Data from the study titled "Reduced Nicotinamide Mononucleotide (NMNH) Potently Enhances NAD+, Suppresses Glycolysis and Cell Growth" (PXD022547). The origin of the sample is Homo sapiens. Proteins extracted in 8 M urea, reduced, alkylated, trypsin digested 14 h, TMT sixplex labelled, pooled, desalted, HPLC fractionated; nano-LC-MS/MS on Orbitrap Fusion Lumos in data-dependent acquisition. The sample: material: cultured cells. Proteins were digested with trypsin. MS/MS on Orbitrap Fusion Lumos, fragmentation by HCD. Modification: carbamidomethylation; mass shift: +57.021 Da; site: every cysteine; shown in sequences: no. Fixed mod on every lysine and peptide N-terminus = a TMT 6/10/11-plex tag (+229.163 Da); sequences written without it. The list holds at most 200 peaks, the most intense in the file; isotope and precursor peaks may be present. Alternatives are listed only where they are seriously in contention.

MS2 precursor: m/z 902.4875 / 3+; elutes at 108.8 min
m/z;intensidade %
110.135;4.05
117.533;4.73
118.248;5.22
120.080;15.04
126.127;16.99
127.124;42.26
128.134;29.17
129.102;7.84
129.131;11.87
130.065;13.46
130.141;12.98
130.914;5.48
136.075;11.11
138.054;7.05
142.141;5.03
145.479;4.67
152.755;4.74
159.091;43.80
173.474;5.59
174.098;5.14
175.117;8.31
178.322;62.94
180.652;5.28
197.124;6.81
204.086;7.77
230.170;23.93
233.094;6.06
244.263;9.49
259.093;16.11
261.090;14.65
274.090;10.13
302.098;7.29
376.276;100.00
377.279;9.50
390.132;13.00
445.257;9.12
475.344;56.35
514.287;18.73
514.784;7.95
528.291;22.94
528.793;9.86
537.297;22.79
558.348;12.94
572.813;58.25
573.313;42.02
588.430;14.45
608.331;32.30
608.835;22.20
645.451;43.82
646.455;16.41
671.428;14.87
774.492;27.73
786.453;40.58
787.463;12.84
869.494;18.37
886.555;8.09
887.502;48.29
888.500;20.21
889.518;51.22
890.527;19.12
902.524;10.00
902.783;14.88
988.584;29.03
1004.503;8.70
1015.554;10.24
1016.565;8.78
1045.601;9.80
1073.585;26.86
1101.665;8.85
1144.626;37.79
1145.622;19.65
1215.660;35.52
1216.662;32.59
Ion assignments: 376.276 [y1 +K], 475.344 [y2 +V], 588.430 [y3 +L], 645.451 [y4 +G], 774.492 [y5 +E], 889.518 [y6 +D], 988.584 [y7 +V], 1101.665 [y8 +L], 445.257 [b2 +TN], 558.348 [b3 +I], 671.428 [b4 +L], 786.453 [b5 +D], 887.502 [b6 +T], 1073.585 [b7 +W], 1144.626 [b8 +A], 1215.660 [b9 +A], 869.494 [b6-H2O], 233.094 [internal ME-CO], 259.093 [internal EE], 261.090 [internal ME], 302.098 [internal DEG], 390.132 [internal MEE], 159.091 [imm W], 230.170 [cleaved tag], 126.127 [tag reporter], 127.124 [tag reporter], 128.134 [tag reporter], 129.131 [tag reporter], 130.141 [tag reporter], 377.279 [y1 isotope], 646.455 [y4 isotope], 787.463 [b5 isotope], 888.500 [b6 isotope], 890.527 [y6 isotope], 1145.622 [b8 isotope], 1216.662 [b9 isotope]
Call: TNILDTWAAMEELVDEGLVK
Reliability: 99%
Lower-ranked matches: nothing close
PTMs: only the fixed ones
Molecular formula: C115[13C]8H199N25[15N]2O38S
Theoretical neutral mass: 2704.4399 Da
Precursor mass error: +0.3 ppm
Share of listed intensity explained: 65%
From protein: Aldo-keto reductase family 1 member B1 (AKR1B1, P15121)
Protein positions: 136-155
Taxon: Homo sapiens
Stretches of unproven order: T1-N2, M10-E12